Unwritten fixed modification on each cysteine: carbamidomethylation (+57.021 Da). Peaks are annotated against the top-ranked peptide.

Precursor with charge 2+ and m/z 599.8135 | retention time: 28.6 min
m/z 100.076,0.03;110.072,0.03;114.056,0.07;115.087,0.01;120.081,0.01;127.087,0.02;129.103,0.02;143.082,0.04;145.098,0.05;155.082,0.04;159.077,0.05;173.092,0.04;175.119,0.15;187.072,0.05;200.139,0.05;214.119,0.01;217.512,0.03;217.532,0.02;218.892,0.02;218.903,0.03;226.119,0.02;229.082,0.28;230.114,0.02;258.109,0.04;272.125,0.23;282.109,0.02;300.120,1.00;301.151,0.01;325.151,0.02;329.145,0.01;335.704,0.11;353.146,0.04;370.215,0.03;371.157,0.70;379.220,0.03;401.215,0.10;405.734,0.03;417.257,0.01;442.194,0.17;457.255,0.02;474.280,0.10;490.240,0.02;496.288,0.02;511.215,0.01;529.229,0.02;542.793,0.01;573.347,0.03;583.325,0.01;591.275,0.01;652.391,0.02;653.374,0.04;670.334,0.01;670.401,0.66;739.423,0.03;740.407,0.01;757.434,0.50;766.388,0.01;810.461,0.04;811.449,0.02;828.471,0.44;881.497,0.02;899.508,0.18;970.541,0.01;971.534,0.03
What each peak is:
175.119	y1 +R
417.257	y2 +K[GG]
474.280	y3 +G
573.347	y4 +V
670.401	y5 +P
335.704	y5(2+)
757.434	y6 +S
379.220	y6(2+)
828.471	y7 +A
899.508	y8 +A
970.541	y9 +A
114.056	b1 +[Acetyl]-A
229.082	b2 +D
300.120	b3 +A
371.157	b4 +A
442.194	b5 +A
529.229	b6 +S
457.255	y3-NH3
653.374	y5-NH3
739.423	y6-H2O
740.407	y6-NH3
370.215	y6-H2O(2+)
810.461	y7-H2O
811.449	y7-NH3
405.734	y7-H2O(2+)
881.497	y8-H2O
282.109	b3-H2O
353.146	b4-H2O
511.215	b6-H2O
272.125	a3
115.087	int. AA-CO
143.082	int. AA
159.077	int. AS
187.072	int. DA
214.119	int. AAA
230.114	int. AAS
258.109	int. DAA
301.151	int. AAAS
329.145	int. DAAA
496.288	int. PVGK[GG]
Best hit: [Acetyl]-ADAAASPVGK[GG]R 0.99
Molecular formula: C49H83N17O18
Calculated monoisotopic mass: 1197.6102 Da
Error: +1.9 ppm
Matched intensity: 89%
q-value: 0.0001
Neutral mass: 1197.612 Da

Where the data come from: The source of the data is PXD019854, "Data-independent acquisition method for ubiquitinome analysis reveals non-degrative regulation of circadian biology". The biological material was derived from Homo sapiens. Recorded for this sample: strain: U2OS; material: cells; treatment: MG132 (proteasome inhibitor); dose: 10 µM; time: 4 h; medium: DMEM with 10% fetal bovine serum; extract: diGly (K-ε-GG) antibody enrichment; fraction: pool P2. Digested with trypsin. How were the spectra acquired? On Q Exactive, using HCD.